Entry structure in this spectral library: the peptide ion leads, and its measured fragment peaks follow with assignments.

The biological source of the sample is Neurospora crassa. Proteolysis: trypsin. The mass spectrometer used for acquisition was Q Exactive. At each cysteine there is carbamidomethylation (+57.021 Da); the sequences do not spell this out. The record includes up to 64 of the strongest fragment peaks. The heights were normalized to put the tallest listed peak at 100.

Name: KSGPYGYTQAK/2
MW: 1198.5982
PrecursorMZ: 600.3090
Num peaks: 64
101.072 9 Q immonium
101.108 7 a1
110.072 30
112.087 3
115.087 6
116.071 7
127.087 7
129.103 100 y1-H2O
130.087 22 y1-NH3
136.065 3
136.076 23 Y immonium
141.103 3
147.113 18 y1
155.082 8
156.077 19
158.093 8
169.098 5
171.113 3
175.120 54
198.126 7 b2-H2O
200.140 6 y2-H2O
202.085 9
216.135 5 b2
218.151 15 y2
226.119 22
226.155 3
230.115 3
233.130 7
242.115 3 int. SGP
243.146 6
244.167 3
255.146 3 b3-H2O
269.161 3
272.172 55
286.153 3
312.157 3
318.146 3 int. GPY
328.201 3 y3-H2O
329.184 6 y3-NH3
331.126 3
340.201 8
366.180 6
383.205 63
398.740 9
400.232 16
447.261 19 y4
458.207 3
464.231 3 y8 2+
484.253 6
496.230 3
510.235 3
556.322 30
582.341 24
583.329 3
667.344 17 y6
699.420 6
830.411 8 y7
836.385 7 b8-H2O
854.401 7 b8
893.524 3
927.452 12 y8
984.483 12 y9
1053.501 4 b10
1071.511 16 y10
Confidence: 0.99